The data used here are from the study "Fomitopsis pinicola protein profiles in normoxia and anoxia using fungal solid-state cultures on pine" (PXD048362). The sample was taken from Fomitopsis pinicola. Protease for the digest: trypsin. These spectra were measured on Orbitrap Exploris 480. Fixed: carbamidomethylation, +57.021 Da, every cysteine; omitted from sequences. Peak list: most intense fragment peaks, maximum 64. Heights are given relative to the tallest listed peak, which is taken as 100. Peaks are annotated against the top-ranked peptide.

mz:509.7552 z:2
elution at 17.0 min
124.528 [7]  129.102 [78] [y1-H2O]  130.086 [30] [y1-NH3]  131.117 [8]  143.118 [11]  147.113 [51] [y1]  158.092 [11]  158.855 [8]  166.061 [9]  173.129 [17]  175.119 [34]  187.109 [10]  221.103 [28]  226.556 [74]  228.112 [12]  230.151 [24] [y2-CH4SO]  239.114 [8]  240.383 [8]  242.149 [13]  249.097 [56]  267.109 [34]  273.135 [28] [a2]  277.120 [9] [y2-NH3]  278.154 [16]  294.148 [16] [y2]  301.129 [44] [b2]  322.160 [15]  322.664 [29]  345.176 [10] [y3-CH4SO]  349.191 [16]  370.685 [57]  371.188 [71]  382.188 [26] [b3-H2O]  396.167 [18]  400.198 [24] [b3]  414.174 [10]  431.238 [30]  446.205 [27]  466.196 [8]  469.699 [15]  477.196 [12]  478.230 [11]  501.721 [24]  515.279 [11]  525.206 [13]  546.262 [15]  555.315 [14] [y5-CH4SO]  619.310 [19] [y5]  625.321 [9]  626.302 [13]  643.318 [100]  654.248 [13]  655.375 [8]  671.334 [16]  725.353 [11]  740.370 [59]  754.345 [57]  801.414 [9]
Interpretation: HYVPIDM[+15.9949]K
Confidence in the match: 98%
Formula: C46H71N11O13S | Precursor mass error: +0.5 ppm | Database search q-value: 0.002 | Protein: Uricase (FOMPIDRAFT_1026455, S8EVI9) | Residues: 285-292
Further peaks fit a co-eluting peptide: EHFEEAMK/2 at m/z 510.73, with b2 267.109, y2 278.154, y3 349.191, b3 414.174, y4 478.230, y6 754.345